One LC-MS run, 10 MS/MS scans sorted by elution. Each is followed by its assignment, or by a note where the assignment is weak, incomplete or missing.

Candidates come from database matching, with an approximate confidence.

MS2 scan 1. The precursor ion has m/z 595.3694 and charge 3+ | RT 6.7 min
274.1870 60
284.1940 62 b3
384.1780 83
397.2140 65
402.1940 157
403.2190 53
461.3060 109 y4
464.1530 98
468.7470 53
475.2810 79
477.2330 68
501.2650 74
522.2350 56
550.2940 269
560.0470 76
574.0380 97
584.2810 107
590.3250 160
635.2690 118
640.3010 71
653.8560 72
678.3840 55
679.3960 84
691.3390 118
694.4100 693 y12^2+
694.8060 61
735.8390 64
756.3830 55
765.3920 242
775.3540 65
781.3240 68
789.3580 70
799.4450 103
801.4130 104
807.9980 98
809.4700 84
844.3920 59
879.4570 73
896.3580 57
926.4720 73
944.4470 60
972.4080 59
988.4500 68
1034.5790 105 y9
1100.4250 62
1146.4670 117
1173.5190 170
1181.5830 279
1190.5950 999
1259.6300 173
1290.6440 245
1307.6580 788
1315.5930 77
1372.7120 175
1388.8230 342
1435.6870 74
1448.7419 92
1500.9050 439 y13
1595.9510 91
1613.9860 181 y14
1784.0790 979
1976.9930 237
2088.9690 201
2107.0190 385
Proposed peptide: AVLLPKKTESQKVKSK (0.90)
Modified residues: none
Bond coverage: 5 of 15
From protein: Histone H2A.J (H2aj, Q8R1M2)
Taxon: Mus musculus
Probable co-eluting peptide: SGKEVKGEEKGENQNSKFEVR (4+), giving y2 274.1870, b4 402.1940, b5 501.2650, y4 550.2940, y18 2107.0190

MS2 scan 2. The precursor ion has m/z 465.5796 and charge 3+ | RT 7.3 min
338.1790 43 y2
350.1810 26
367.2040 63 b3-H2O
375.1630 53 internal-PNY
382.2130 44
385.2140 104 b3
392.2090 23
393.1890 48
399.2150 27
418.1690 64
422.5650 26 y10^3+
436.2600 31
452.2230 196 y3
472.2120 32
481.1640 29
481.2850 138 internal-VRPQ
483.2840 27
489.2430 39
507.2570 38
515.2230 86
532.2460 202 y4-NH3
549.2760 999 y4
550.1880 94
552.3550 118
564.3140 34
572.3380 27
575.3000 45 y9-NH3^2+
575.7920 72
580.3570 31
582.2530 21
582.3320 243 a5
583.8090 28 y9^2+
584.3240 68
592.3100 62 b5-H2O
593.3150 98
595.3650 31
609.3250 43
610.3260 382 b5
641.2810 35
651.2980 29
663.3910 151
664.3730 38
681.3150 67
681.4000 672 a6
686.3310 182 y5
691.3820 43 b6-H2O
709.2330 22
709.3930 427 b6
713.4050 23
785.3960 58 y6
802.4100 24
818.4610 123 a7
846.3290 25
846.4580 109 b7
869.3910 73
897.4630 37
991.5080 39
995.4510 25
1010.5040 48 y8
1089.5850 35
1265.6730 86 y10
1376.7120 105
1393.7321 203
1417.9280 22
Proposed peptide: EVRPQVHPNYR (0.99)
Modified residues: none
Bond coverage: 8 of 10
From protein: V-type proton ATPase subunit G 2 (Atp6v1g2, Q9WTT4)
Taxon: Mus musculus

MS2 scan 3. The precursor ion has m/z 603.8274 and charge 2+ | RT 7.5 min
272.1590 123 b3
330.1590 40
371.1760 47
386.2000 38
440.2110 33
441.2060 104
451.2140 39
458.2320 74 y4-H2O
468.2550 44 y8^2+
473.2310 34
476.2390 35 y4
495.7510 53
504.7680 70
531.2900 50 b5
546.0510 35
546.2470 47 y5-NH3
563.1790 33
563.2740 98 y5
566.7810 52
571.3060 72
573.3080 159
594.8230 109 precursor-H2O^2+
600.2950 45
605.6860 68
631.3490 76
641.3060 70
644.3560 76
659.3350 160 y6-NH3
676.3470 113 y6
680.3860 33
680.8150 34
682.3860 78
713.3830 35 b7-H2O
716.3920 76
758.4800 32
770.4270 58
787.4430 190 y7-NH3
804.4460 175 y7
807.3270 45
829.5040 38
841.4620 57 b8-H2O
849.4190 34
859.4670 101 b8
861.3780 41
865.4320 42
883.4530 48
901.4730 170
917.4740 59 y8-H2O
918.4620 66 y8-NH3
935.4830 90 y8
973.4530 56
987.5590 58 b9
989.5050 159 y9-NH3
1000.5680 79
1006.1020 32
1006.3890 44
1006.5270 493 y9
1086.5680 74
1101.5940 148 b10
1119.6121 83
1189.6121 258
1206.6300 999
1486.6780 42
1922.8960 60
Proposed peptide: TVAMKISQKNS (0.99)
Modified residues: none
Bond coverage: 9 of 10
From protein: Aldehyde dehydrogenase 1A1 (Aldh1a1, P24549)
Taxon: Mus musculus

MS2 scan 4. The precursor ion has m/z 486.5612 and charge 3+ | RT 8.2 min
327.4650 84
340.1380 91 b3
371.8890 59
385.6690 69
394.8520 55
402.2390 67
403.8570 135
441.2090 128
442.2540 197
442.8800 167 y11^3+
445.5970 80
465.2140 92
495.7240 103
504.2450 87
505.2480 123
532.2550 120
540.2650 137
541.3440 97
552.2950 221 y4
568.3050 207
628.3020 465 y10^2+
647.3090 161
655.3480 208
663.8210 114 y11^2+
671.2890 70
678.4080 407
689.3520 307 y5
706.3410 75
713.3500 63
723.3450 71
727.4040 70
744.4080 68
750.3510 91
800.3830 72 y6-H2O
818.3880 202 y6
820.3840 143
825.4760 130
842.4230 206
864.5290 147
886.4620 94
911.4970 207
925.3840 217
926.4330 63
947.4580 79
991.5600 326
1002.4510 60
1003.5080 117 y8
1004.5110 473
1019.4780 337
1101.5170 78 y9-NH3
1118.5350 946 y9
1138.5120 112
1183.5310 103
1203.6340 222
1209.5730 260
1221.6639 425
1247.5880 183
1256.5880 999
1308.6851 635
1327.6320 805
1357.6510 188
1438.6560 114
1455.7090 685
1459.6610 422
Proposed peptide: MAHDGKEHRFMV (0.99)
Modified residues: none
Bond coverage: 7 of 11
From protein: WD repeat-containing protein 7 (Wdr7, Q920I9)
Taxon: Mus musculus

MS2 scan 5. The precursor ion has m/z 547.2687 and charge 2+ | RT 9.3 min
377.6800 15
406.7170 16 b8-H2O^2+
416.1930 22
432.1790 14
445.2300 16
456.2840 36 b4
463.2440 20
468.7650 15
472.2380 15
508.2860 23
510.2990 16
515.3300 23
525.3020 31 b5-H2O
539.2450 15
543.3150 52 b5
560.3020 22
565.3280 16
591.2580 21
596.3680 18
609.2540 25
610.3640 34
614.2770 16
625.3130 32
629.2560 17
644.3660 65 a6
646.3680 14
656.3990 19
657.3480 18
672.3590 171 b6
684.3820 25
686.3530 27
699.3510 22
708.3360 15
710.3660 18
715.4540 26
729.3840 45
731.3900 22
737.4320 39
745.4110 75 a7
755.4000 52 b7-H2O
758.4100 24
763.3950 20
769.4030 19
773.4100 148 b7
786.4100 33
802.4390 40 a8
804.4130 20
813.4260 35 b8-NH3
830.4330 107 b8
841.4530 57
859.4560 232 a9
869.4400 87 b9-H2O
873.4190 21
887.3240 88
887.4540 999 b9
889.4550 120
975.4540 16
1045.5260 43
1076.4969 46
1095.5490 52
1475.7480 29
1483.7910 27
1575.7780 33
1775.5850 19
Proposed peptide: VRLSSETGGMG (0.99)
Modified residues: none
Bond coverage: 6 of 10
From protein: Poly(rC)-binding protein 2 (Pcbp2, Q61990)
Taxon: Mus musculus

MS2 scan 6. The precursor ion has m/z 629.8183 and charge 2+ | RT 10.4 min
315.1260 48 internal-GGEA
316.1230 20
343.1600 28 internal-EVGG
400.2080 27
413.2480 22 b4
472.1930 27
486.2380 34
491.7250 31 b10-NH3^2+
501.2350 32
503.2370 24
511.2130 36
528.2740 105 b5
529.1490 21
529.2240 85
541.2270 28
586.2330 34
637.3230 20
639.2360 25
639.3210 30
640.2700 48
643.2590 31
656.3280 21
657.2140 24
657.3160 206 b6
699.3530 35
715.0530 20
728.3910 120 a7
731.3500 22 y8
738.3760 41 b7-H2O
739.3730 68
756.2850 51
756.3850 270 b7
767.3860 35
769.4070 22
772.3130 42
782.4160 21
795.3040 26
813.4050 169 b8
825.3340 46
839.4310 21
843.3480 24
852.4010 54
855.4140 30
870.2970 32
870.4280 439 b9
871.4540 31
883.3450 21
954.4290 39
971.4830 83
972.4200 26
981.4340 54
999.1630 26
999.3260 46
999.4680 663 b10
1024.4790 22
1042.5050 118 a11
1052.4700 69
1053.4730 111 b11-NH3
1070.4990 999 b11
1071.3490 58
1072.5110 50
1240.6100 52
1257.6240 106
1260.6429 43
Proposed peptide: KVNADEVGGEALG (0.99)
Modified residues: none
Bond coverage: 8 of 12

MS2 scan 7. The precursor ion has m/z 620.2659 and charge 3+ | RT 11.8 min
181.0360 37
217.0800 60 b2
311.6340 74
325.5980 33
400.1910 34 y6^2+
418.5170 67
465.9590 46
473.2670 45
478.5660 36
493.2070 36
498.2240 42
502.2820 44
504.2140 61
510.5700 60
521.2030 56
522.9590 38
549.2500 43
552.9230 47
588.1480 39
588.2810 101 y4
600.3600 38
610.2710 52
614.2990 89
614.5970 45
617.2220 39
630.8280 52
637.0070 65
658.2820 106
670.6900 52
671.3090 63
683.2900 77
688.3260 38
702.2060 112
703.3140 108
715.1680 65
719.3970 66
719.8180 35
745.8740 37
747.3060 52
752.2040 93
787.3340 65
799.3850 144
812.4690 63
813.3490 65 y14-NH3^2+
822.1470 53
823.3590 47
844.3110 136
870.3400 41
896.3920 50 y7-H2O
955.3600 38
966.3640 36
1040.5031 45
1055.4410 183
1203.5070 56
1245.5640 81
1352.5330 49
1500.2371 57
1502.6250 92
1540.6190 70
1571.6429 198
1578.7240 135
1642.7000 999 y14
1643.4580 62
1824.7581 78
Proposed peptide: SEAAADREDDPNFFKM(ox) (0.60)

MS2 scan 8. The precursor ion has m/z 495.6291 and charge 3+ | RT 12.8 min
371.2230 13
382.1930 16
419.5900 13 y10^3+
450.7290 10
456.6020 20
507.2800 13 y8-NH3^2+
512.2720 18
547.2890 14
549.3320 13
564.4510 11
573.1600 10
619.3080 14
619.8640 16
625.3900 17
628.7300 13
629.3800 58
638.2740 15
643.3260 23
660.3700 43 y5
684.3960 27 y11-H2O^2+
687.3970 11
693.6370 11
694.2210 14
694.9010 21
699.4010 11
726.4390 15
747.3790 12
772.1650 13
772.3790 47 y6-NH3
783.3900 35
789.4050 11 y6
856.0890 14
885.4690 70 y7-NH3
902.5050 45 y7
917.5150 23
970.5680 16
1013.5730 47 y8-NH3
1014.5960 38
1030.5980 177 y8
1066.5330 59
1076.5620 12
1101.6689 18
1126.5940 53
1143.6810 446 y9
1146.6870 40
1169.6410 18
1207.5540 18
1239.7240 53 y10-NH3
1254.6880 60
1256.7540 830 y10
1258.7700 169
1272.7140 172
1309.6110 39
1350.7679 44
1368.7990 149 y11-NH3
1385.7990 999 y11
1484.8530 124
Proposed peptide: VELLKIERRSEL (0.99)
Modified residues: none
Bond coverage: 7 of 11
From protein: Peptidyl-prolyl cis-trans isomerase FKBP2 (Fkbp2, P45878)
Taxon: Mus musculus

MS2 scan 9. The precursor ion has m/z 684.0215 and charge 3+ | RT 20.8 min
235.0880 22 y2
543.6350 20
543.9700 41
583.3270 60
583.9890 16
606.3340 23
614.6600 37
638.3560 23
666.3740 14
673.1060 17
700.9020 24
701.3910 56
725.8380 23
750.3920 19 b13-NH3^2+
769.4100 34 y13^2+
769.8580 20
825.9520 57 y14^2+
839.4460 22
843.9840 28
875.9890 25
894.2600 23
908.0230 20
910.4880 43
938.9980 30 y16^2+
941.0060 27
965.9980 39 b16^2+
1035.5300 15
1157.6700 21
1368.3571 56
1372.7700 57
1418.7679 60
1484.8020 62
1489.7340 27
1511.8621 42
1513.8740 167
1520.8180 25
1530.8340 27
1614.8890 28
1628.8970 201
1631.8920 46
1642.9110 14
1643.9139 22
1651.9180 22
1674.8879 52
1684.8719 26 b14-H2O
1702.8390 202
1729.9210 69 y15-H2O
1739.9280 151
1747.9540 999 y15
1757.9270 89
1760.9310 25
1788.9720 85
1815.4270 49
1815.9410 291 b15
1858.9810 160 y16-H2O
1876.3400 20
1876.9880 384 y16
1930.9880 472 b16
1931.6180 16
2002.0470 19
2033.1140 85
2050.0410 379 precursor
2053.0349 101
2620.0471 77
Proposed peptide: (ac)-MEPLSHRGLPRLSWIDT (0.90)
Modified residues: acetylation on the N-terminus
Bond coverage: 6 of 16
From protein: Active breakpoint cluster region-related protein (Abr, Q5SSL4)
Taxon: Mus musculus

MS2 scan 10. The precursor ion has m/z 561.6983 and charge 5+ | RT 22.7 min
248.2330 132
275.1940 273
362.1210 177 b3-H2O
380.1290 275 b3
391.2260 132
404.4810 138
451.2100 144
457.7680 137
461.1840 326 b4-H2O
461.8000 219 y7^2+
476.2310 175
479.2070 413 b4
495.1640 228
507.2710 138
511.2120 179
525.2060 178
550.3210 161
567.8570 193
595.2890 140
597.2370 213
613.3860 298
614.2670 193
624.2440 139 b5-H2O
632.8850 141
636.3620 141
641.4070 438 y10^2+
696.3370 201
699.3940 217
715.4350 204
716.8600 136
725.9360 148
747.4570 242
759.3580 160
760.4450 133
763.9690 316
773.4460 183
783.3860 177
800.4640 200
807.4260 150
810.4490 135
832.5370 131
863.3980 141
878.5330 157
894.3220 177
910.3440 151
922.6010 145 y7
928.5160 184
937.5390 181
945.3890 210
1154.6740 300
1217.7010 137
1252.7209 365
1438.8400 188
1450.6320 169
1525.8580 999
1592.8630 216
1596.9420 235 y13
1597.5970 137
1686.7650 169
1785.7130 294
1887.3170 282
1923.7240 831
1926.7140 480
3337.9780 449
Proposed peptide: M(ox)MTVYFGSGFAAPFFIVRHQLLKK (0.35); alternatively MM(ox)TVYFGSGFAAPFFIVRHQLLKK (0.25)
Localization is not certain.

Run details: Sample from Mus musculus. Neuropeptides in the extracellular space of mouse primary somatosensory cortex were sampled in vivo with a membrane-free silicon nanodialysis probe and analysed by LC-MS (DDA-PASEF discovery, PRM-PASEF targeted). Somatosensory cortex tissue extracts were analysed by DDA to build a spectral library and to compare peptides with local mRNA expression. These peptides were analyzed without prior protease digestion. Recorded on timsTOF Pro.